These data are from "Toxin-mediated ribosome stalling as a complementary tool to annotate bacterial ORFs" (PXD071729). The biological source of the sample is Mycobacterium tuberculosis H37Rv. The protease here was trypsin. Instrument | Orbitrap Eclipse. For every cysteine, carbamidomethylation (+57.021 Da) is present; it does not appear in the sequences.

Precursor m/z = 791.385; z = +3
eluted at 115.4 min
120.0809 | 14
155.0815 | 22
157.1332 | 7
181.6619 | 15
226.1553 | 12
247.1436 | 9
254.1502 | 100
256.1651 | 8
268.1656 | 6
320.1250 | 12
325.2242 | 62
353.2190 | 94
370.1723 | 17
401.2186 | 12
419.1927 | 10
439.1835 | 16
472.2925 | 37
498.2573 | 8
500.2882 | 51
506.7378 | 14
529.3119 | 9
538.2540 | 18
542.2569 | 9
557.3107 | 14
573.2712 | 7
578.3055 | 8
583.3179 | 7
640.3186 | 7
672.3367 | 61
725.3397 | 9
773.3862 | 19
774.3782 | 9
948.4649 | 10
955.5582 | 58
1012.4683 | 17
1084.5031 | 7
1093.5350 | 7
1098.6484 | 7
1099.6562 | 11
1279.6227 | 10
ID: ALAEIDEFGFPVAPW(+3.99)M(+15.99)FGAAGR
Posterior probability: 40%
Measured neutral mass: 2371.133 Da
Fragment assignments:
ion	m/z
imm F	120.0809
a2+	157.1332
b3+	256.1651
y9++	506.7378
y10++	542.2569
y6+	578.3055
y12++	640.3186
y7+	725.3397
y9-CH4SO+	948.4649
y9+	1012.4683
y12+	1279.6227